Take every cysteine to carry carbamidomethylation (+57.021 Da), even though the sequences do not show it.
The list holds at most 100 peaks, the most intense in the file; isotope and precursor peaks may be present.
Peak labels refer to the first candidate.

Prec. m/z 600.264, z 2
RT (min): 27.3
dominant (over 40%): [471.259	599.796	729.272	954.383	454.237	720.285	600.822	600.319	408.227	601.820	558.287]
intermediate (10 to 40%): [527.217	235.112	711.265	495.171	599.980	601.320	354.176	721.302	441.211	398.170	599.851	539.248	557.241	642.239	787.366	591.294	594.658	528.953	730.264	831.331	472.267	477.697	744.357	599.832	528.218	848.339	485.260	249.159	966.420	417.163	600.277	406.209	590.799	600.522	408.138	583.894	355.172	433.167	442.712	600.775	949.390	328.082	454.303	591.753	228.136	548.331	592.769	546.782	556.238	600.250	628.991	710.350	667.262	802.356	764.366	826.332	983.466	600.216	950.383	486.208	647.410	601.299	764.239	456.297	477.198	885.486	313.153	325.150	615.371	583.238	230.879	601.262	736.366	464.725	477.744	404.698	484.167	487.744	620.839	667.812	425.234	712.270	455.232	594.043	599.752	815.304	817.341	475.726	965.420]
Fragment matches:
* 471.259 = y4
* 558.287 = y5 +S
* 802.356 = y7 +ED
* 965.420 = y8 +Y
* 398.170 = b3 +AYY
* 527.217 = b4 +E
* 642.239 = b5 +D
* 729.272 = b6 +S
* 826.332 = b7 +P
* 954.383 = b8 +Q
* 228.136 = y2-18
* 711.265 = b6-18
* 591.753 = precursor-17(2+)
* 354.176 = internal-PQQ
* 408.138 = internal-YED
* 441.211 = internal-SPQQ
* 495.171 = internal-YEDS
* 528.218 = b4 isotope
* 712.270 = b6-18 isotope
Interpretation: AYYEDSPQQV
Certainty: 0.99
Mods: none | Share of listed intensity explained: 26% | Bonds covered: 7 of 9 | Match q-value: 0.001 | Source protein: Complement C3 (C3, Q2UVX4) | Position in protein: 207-216 | Organism: Bos taurus | Measured neutral mass: 1198.513 Da | Peptide ends: one end was not made by the enzyme

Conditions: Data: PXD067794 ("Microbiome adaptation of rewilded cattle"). The sample is from Bos taurus. The sample: material: feces; setting: rewilded free-ranging herd, forest and coastal foraging; extract: microbial cell protein, in-gel tryptic digest. Cleaved with trypsin. The instrument used was timsTOF Pro.